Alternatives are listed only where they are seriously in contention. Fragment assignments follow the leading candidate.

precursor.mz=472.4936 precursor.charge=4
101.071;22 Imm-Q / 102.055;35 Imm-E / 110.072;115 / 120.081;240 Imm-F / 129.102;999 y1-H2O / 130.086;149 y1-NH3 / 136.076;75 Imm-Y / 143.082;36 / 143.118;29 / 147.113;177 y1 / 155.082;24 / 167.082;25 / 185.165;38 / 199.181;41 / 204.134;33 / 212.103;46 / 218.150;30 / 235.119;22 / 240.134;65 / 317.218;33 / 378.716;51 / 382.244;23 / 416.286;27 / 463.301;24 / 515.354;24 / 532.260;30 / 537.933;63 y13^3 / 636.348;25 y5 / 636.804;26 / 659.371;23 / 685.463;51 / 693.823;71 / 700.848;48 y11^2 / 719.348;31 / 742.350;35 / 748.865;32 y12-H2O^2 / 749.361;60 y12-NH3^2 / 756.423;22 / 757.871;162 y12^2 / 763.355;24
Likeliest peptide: FKPNQTRTYDREGFK
Conf.: high, 90%
Could also be: none in contention
Modifications: none
Error: +1.0 ppm
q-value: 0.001
Protein: Diphosphoinositol polyphosphate phosphohydrolase 2 (Nudt4, Q8R2U6)
Residues: 3-17
Organism: Mus musculus
Measured neutral mass: 1885.945 Da
Order taken from the database: F1-K2, Q5-D10, R11-F14

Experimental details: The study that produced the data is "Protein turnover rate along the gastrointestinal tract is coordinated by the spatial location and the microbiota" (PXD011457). Source species: Mus musculus. The sample: fraction: SAX fraction pH 11. Proteolysis: trypsin. The fragments were produced by HCD.